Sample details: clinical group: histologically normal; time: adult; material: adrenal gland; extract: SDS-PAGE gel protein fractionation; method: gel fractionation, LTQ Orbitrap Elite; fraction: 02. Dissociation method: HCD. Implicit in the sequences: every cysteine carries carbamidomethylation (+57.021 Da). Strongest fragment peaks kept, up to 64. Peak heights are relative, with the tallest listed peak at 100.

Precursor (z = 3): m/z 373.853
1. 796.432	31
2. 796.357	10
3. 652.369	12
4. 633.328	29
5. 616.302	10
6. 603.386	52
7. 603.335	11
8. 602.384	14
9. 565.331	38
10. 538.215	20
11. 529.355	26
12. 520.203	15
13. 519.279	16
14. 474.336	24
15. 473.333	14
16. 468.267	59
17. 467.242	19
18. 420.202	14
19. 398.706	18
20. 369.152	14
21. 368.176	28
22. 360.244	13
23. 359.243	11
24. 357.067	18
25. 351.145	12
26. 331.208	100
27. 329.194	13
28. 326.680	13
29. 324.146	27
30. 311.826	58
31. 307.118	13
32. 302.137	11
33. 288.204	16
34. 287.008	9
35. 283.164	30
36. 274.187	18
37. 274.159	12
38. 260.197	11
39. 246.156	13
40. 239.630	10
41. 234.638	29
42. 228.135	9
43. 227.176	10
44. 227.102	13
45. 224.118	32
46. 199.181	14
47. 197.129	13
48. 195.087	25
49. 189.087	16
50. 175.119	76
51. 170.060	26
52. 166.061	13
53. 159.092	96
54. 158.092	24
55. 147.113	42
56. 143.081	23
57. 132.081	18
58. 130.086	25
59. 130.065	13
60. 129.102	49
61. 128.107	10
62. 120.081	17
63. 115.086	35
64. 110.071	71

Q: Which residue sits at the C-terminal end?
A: R, arginine.

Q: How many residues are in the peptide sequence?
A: Peptide length = 10 residues.

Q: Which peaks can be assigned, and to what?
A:
175.119  y1 +R
274.187  y2 +V
331.208  y3 +G
468.267  y4 +H
234.638  y4^2+
283.164  y5^2+ +P
326.680  y6^2+ +S
398.706  y8^2+ +GS
311.826  y9^3+ +H
324.146  b2 +WH
158.092  y1-NH3
368.176  parent-NH3^3+
195.087  HG internal
369.152  HGSS internal
110.071  imm. H
159.092  imm. W

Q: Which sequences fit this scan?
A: {"WHGSSPHGVR": "99%"}